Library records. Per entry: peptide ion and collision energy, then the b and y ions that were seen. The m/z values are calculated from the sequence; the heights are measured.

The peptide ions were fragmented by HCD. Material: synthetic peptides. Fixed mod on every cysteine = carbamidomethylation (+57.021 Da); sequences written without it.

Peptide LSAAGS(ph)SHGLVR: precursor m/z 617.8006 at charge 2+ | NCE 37
175.119   72.0% y1
201.123   49.0% b2
272.160   15.0% b3
274.187   17.0% y2
334.696   8.0% y6(2+)
387.271   14.0% y3
444.293   100.0% y4
482.224   6.0% y9(2+)
561.259   7.0% y11(2+)
581.352   66.0% y5
668.384   47.0% y6
963.441   11.0% y9

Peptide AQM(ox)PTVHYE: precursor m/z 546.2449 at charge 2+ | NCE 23
200.103   59.7% b2
311.124   5.3% y2
347.138   35.1% b3
446.697   33.3% y7(2+)
448.183   8.8% y3
472.718   3.5% b8(2+)
510.726   10.5% y8(2+)
547.251   3.5% y4
648.299   1.8% y5
745.352   100.0% y6
781.366   5.3% b7
892.387   80.7% y7

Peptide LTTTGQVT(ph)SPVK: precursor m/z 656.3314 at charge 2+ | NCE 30
147.113   39.0% y1
215.139   78.0% b2
246.181   5.0% y2
343.234   35.0% y3
430.266   42.0% y4
448.218   8.0% y8(2+)
498.742   18.0% y9(2+)
549.266   23.0% y10(2+)
599.789   5.0% y11(2+)
611.280   11.0% y5
701.383   8.0% b7
710.348   15.0% y6
838.407   11.0% y7
895.428   100.0% y8
996.476   63.0% y9
1097.524   73.0% y10
1198.572   14.0% y11

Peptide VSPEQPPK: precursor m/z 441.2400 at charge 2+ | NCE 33
147.113   21.0% y1
187.108   25.0% b2
235.142   2.0% y4(2+)
244.166   15.0% y2
341.218   90.0% y3
348.190   100.0% y6(2+)
391.706   7.0% y7(2+)
469.277   11.0% y4
598.320   23.0% y5
695.372   50.0% y6
782.404   8.0% y7

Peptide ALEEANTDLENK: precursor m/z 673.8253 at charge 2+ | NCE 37
147.113   11.0% y1
185.128   100.0% b2
261.156   58.0% y2
314.171   19.0% b3
390.198   26.0% y3
443.214   7.0% b4
503.282   37.0% y4
514.251   1.0% b5
618.309   21.0% y5
719.357   21.0% y6
729.341   2.0% b7
833.400   23.0% y7
904.437   28.0% y8
1033.480   17.0% y9
1162.522   16.0% y10

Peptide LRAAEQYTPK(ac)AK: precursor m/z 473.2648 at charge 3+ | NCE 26
147.113   3.0% y1
218.150   2.0% y2
243.158   12.0% y4(2+)
270.192   2.0% b2
271.158   6.0% b5(2+)
293.682   5.0% y5(2+)
335.188   11.0% b6(2+)
388.255   7.0% y3
412.267   9.0% b4
416.719   5.0% b7(2+)
485.308   100.0% y4
541.309   28.0% b5
586.356   31.0% y5
669.368   47.0% b6
749.419   21.0% y6
832.431   19.0% b7
933.479   3.0% b8

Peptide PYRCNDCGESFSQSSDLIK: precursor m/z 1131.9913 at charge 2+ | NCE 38
147.113   51.0% y1
260.197   31.0% y2
373.281   12.0% y3
417.224   15.0% b3
488.308   12.0% y4
576.714   22.0% b9(2+)
620.229   31.0% b10(2+)
691.298   16.0% b5
806.325   100.0% b6
966.356   12.0% b7
1023.377   19.0% b8
1152.420   61.0% b9
1239.452   22.0% b10
1386.520   21.0% b11
1473.552   10.0% b12
1890.702   19.0% b16

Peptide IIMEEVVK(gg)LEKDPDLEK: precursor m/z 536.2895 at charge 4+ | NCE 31
147.113   40.0% y1
227.175   49.0% b2
276.155   5.0% y2
301.163   13.0% y5(2+)
389.239   18.0% y3
476.596   4.0% y11(3+)
487.258   8.0% b4
543.787   15.0% y9(2+)
585.306   5.0% b14(3+)
601.319   77.0% y5
616.301   15.0% b5
639.328   28.0% y15(3+)
664.856   60.0% y10(2+)
677.022   14.0% y16(3+)
714.391   63.0% y11(2+)
715.370   21.0% b6
716.346   11.0% y6
763.925   44.0% y12(2+)
819.942   12.0% b13(2+)
828.446   100.0% y13(2+)
844.441   14.0% y7
892.967   87.0% y14(2+)
958.488   34.0% y15(2+)
973.484   11.0% y8
1086.568   10.0% y9

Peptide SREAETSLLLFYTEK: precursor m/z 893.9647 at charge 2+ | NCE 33
147.113   40.0% y1
244.140   5.0% b2
276.155   32.0% y2
373.183   6.0% b3
377.203   69.0% y3
437.717   24.0% b8(2+)
444.220   2.0% b4
494.259   34.0% b9(2+)
540.266   51.0% y4
550.801   18.0% b10(2+)
573.263   17.0% b5
624.335   5.0% b11(2+)
674.310   5.0% b6
687.335   40.0% y5
756.391   4.0% b13(2+)
761.342   17.0% b7
800.419   20.0% y6
874.427   57.0% b8
913.503   7.0% y7
987.511   100.0% b9
1100.595   97.0% b10
1113.619   15.0% y9
1214.667   5.0% y10
1247.663   67.0% b11
1343.709   2.0% y11
1410.726   22.0% b12
1511.774   11.0% b13
1640.817   13.0% b14

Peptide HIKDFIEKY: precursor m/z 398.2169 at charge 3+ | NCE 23
182.081   66.7% y1
247.640   33.3% b4(2+)
321.174   66.7% b5(2+)
439.219   100.0% y3
506.285   66.7% b8(2+)
528.292   33.3% y8(2+)
552.303   66.7% y4

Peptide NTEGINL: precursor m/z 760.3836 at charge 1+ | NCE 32
216.098   89.0% b2
246.145   49.0% y2
345.140   23.0% b3
359.229   6.0% y3
402.162   100.0% b4
515.246   14.0% b5

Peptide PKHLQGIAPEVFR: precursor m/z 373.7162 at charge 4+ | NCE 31
161.597   2.0% y2(2+)
175.119   46.0% y1
211.132   3.0% y3(2+)
226.155   6.0% b2
322.187   100.0% y2
324.179   11.0% y5(2+)
331.193   9.0% b6(2+)
363.214   4.0% b3
387.735   32.0% b7(2+)
416.240   2.0% y7(2+)
421.256   98.0% y3
423.253   77.0% b8(2+)
471.780   5.0% b9(2+)
476.298   5.0% b4
536.301   2.0% b10(2+)
550.298   31.0% y4
604.357   8.0% b5
647.351   6.0% y5
661.378   8.0% b6
774.462   7.0% b7
845.499   12.0% b8

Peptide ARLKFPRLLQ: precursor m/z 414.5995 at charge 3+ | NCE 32
147.076   33.0% y1
228.146   20.0% b2
260.160   4.0% y2
308.700   39.0% b5(2+)
313.703   7.0% y5(2+)
341.230   13.0% b3
435.277   69.0% b7(2+)
469.325   77.0% b4
491.819   36.0% b8(2+)
529.346   11.0% y4
548.361   40.0% b9(2+)
626.398   100.0% y5
773.467   10.0% y6